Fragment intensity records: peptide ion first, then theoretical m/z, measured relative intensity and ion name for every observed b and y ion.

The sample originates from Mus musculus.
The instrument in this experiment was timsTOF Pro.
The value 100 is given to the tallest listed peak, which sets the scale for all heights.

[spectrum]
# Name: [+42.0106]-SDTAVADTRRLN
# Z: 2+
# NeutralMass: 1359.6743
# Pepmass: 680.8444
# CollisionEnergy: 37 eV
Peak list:
  346.124:41.0 "b3"
  402.246:54.8 "y3"
  417.162:100.0 "b4"
  516.230:42.2 "b5"
  558.347:48.2 "y4"
  587.267:33.7 "b6"
  659.395:13.9 "y5"
  774.422:12.6 "y6"
  845.459:24.1 "y7"
  944.527:28.9 "y8"
  959.443:34.3 "b9"
  1015.564:6.0 "y9"

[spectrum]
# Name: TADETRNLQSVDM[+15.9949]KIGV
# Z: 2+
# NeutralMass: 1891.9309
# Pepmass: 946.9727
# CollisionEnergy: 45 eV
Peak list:
  416.287:46.7 "y4"
  563.322:78.3 "y5"
  674.310:20.0 "b6"
  678.349:70.0 "y6"
  788.353:95.0 "b7"
  864.450:98.3 "y8"
  901.437:50.0 "b8"
  992.508:93.3 "y9"
  1029.496:100.0 "b9"

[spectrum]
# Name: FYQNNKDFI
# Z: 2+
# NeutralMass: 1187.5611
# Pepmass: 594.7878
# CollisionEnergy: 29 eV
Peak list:
  311.139:89.9 "b2"
  439.198:63.3 "b3"
  522.292:67.1 "y4"
  636.335:59.5 "y5"
  750.378:53.2 "y6"
  795.378:39.2 "b6"
  878.437:100.0 "y7"
  910.405:70.9 "b7"
  1041.500:60.7 "y8"
  1057.474:11.4 "b8"

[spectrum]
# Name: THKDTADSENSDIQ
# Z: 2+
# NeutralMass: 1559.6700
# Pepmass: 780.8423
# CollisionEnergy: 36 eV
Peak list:
  367.209:60.0 "b3"
  462.219:44.7 "y4"
  482.236:100.0 "b4"
  583.283:74.1 "b5"
  654.321:84.7 "b6"
  769.348:97.7 "b7"
  792.337:40.0 "y7"
  856.380:58.8 "b8"
  907.364:48.2 "y8"
  978.401:43.5 "y9"
  985.422:50.6 "b9"

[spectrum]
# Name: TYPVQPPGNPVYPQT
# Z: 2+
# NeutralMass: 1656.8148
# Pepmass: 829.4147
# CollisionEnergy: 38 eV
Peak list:
  345.177:75.9 "y3"
  461.239:100.0 "b4"
  508.240:96.4 "y4"
  589.298:65.0 "b5"
  704.361:100.0 "y6"
  783.404:67.5 "b7"
  954.468:63.9 "b9"
  972.479:12.0 "y9"
  1069.531:21.7 "y10"

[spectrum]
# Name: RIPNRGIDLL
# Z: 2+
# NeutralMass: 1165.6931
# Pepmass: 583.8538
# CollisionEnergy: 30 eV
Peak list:
  481.288:35.8 "b4"
  637.389:28.9 "b5"
  686.420:26.7 "y6"
  694.411:24.1 "b6"
  800.462:13.9 "y7"
  897.515:100.0 "y8"
  922.522:17.7 "b8"
  1010.599:4.8 "y9"
  1035.606:17.7 "b9"

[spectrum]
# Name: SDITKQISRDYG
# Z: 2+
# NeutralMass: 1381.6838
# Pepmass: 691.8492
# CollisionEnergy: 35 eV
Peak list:
  316.150:76.1 "b3"
  417.198:10.2 "b4"
  510.231:48.9 "y4"
  545.293:45.5 "b5"
  597.263:68.2 "y5"
  673.352:10.2 "b6"
  710.347:47.7 "y6"
  786.436:26.1 "b7"
  838.405:25.0 "y7"
  966.500:100.0 "y8"
  1067.548:37.5 "y9"

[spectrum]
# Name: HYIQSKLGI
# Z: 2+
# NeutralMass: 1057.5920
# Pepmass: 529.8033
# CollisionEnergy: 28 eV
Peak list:
  301.130:62.6 "b2"
  302.207:13.6 "y3"
  414.214:39.5 "b3"
  430.302:29.2 "y4"
  517.334:68.0 "y5"
  542.272:87.7 "b4"
  629.304:100.0 "b5"
  645.393:45.6 "y6"
  757.399:58.5 "b6"
  758.477:7.5 "y7"
  870.483:45.6 "b7"
  921.540:68.0 "y8"
  927.505:21.8 "b8"